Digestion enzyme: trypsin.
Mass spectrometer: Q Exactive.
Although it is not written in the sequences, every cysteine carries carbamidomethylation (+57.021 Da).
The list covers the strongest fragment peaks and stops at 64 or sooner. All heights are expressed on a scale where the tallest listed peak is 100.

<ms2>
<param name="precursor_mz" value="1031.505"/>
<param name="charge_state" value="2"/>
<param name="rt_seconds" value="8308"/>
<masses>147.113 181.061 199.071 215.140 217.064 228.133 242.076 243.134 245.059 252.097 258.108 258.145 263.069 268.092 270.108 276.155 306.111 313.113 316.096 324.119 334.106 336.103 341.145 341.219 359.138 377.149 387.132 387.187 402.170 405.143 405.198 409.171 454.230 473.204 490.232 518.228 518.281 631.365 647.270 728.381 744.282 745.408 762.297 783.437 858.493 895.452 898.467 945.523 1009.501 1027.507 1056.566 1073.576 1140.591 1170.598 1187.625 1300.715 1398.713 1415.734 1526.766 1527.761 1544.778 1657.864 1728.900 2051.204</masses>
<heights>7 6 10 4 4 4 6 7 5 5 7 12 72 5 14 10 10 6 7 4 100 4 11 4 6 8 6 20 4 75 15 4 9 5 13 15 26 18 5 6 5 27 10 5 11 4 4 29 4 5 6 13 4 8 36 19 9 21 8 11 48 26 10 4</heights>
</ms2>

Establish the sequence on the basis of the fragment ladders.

The neutral mass calculated from the precursor m/z 1031.505 and charge 2+ is 2060.995 Da.

The y ladder begins at 19.018 (water plus a proton) and is read from the C-terminus:
y1 147.113: +128.095 = K
y2 276.155: +129.042 = E
y3 405.198: +129.043 = E
y4 518.281: +113.083 = L/I
y5 631.365: +113.084 = L/I
y6 745.408: +114.043 = N
y7 858.493: +113.085 = L/I
y8 945.523: +87.030 = S
y9 1073.576: +128.053 = Q
y10 1187.625: +114.049 = N
y11 1300.715: +113.090 = L/I
y12 1415.734: +115.019 = D
y13 1544.778: +129.044 = E
y14 1657.864: +113.086 = L/I
y15 1728.900: +71.036 = A
Gap between the last y ion and the whole peptide (MH+): 333.10 = maybe M(+15.99) + W; order not shown

b series | from N-terminus | start H+ (1.007):
b2 263.069: +262.062 = maybe D + M(+15.99), or M + M; order not shown
b3 334.106: +71.037 = A
b4 405.143: +71.037 = A
b5 518.228: +113.085 = L/I
b6 647.270: +129.042 = E
b7 762.297: +115.027 = D

Reading, N- to C-terminus: [262.062]AALEDLNQSLNLLEEK (unresolved stretches are given as masses). Each L may be isoleucine.

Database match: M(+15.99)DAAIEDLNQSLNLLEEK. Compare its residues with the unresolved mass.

262.062 Da is M(+15.99)D, whose residues add up to 262.062.
Its calculated mass is 2060.994 Da, and the precursor gives 2060.995.

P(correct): 99%
Fragment matches:
b3 334.106
b4 405.143
b2 263.069
y13 1544.778
y10 1187.625
y8 945.523
y6 745.408
y4 518.281
y14 1657.864
y12 1415.734
y3-H2O 387.187
y11 1300.715
y5 631.365
y3 405.198
b5 518.228
b3-CH4SO 270.108
y9 1073.576
a5 490.232
y2-H2O 258.145
b4-CH4SO 341.145
y13-NH3 1527.761
y7 858.493
y2 276.155
y15 1728.900
b7 762.297
b2-CH4SO 199.071
a3 306.111
b5-CH4SO 454.230
y12-NH3 1398.713
a4 377.149
y10-NH3 1170.598
y13-H2O 1526.766
int(IE) 243.134
int(DAA) 258.108
b3-H2O 316.096
y1 147.113
y6-NH3 728.381
b4-H2O 387.132
b7-H2O 744.282
b2-H2O 245.059
b6 647.270
int(IE-CO) 215.140
int(LNL) 341.219
int(LN) 228.133